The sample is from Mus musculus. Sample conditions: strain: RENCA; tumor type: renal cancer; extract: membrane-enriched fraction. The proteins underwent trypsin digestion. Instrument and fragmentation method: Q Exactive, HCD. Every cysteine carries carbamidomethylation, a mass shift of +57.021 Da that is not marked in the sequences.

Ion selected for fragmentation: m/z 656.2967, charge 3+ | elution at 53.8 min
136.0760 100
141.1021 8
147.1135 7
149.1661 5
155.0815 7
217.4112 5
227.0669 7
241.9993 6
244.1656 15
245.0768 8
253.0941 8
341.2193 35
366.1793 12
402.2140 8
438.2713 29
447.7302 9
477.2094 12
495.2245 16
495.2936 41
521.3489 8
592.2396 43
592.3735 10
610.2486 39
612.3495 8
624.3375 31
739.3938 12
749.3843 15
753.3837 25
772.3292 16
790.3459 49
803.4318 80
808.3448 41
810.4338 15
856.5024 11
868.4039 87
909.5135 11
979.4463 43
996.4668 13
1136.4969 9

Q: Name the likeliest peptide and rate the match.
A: EDIHDPTYQDEEGPPPK
Reliability: firm, 99%
Runners-up: nothing close

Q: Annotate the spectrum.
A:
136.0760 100 imm Y
141.1021 8 ?
147.1135 7 y1
149.1661 5 ?
155.0815 7 internal GP
217.4112 5 ?
227.0669 7 b2-H2O
241.9993 6 ?
244.1656 15 y2
245.0768 8 b2
253.0941 8 internal HD
341.2193 35 y3
366.1793 12 internal DIH
402.2140 8 ?
438.2713 29 y4
447.7302 9 ?
477.2094 12 b4-H2O
495.2245 16 b4
495.2936 41 y5
521.3489 8 ?
592.2396 43 b5-H2O
592.3735 10 ?
610.2486 39 b5
612.3495 8 ?
624.3375 31 y6
739.3938 12 ?
749.3843 15 ?
753.3837 25 y7
772.3292 16 ?
790.3459 49 b7-H2O
803.4318 80 ?
808.3448 41 b7
810.4338 15 ?
856.5024 11 ?
868.4039 87 y8
909.5135 11 ?
979.4463 43 y9-NH3
996.4668 13 y9
1136.4969 9 ?

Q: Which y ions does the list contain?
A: y1, y2, y3, y4, y5, y6, y7, y8 and y9.

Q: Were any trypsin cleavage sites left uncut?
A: There are none.